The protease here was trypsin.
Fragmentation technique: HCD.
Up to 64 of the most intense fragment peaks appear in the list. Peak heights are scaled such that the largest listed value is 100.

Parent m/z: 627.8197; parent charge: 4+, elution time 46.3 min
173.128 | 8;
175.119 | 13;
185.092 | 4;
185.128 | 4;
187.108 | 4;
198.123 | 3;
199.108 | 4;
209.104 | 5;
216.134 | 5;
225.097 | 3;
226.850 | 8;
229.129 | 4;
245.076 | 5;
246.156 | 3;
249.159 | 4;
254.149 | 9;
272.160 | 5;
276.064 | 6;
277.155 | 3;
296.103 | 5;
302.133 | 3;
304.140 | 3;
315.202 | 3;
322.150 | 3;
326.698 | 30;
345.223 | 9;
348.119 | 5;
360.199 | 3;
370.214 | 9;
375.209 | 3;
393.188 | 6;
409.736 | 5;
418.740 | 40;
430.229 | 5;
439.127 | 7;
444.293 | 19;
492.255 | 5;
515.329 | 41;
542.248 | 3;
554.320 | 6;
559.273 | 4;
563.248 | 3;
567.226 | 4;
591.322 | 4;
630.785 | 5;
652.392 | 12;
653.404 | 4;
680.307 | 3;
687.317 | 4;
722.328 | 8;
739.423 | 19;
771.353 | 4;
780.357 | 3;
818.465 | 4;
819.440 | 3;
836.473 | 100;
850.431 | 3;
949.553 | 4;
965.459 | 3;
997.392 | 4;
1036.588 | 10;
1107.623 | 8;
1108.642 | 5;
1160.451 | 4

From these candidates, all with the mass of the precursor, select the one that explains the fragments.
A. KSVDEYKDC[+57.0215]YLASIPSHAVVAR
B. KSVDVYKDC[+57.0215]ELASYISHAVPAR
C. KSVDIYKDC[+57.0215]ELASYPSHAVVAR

A
The b and y ion matches total 24 for A, 5 for B and 15 for C.

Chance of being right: 99%
Peak labels: 836.473 -> y8, 515.329 -> y5, 418.740 -> y8++, 326.698 -> y6++, 739.423 -> y7, 444.293 -> y4, 175.119 -> y1, 652.392 -> y6, 1036.588 -> y10, 345.223 -> y3, 370.214 -> y7++, 254.149 -> LAS-H2O internal, 1107.623 -> y11, 722.328 -> b6, 439.127 -> DC[+57.0215]Y internal, 276.064 -> DC[+57.0215] internal, 554.320 -> y11++, 393.188 -> PSHA internal, 272.160 -> LAS internal, 492.255 -> PSHAV internal, 209.104 -> HA internal, 245.076 -> DE internal, 216.134 -> b2, 409.736 -> y8-H2O++, 430.229 -> b4, 229.129 -> y2-NH3, 187.108 -> SV internal, 818.465 -> y8-H2O, 567.226 -> YKDC[+57.0215] internal, 185.092 -> PS internal, 949.553 -> y9, 559.273 -> b5, 249.159 -> YL-CO internal, 591.322 -> PSHAVV internal, 185.128 -> LA internal, 199.108 -> b2-NH3, 771.353 -> b13-H2O++, 304.140 -> PSH-H2O internal, 277.155 -> YL internal, 850.431 -> b7, 819.440 -> y8-NH3, 302.133 -> SVD internal, 198.123 -> b2-H2O, 246.156 -> y2, 322.150 -> PSH internal, 542.248 -> b5-NH3, 965.459 -> b8, 563.248 -> b9++, 315.202 -> b3, 780.357 -> b13++, 225.097 -> SH internal